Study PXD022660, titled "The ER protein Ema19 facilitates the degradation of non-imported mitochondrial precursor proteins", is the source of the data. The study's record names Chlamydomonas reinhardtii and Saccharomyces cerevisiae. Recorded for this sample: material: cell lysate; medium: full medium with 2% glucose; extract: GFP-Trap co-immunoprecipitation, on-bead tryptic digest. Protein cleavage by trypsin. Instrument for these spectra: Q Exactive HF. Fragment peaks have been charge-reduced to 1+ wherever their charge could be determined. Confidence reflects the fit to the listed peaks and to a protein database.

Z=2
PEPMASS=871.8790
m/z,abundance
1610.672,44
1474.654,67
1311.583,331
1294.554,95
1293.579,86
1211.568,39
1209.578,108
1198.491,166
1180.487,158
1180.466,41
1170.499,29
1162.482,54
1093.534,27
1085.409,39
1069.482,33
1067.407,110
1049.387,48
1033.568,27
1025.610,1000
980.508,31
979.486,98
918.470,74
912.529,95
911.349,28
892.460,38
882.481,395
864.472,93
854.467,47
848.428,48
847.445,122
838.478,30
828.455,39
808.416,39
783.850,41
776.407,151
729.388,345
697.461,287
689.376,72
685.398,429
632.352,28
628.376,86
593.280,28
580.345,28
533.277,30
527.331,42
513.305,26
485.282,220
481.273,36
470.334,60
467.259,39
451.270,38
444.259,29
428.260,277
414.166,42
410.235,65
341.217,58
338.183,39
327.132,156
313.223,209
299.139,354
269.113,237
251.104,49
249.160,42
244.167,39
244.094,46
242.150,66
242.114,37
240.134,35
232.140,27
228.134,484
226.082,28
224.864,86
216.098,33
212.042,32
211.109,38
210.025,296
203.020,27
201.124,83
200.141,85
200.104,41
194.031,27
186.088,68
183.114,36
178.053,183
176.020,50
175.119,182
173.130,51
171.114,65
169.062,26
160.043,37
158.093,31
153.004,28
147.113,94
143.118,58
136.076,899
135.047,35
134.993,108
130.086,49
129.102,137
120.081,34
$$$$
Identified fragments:
269.11,y2 +YS
244.09,b2 +EN
911.35,b8
1085.41,b10 +SS
1198.49,b11 +L
1311.58,b12 +I
1474.65,b13 +Y
251.10,y2-H2O
414.17,y3-H2O
226.08,b2-H2O
327.13,b3-H2O
1067.41,b10-H2O
1180.49,b11-H2O
1293.58,b12-H2O
1294.55,b12-NH3
216.10,a2
1170.50,a11
136.08,Imm-Y
Hits: {"ENTDENAHSSLIYYS": "strong, 85%"}
Modifications: none
Calculated mass: 1741.7431 Da
Precursor error: +0.2 ppm
Matched intensity: 24%
Bond coverage: 6 of 14
Species: Saccharomyces cerevisiae
Observed mass: 1741.743 Da
Termini: one end was not made by the enzyme
Stretches of unproven order: E1-N2, T3-H8, Y14-S15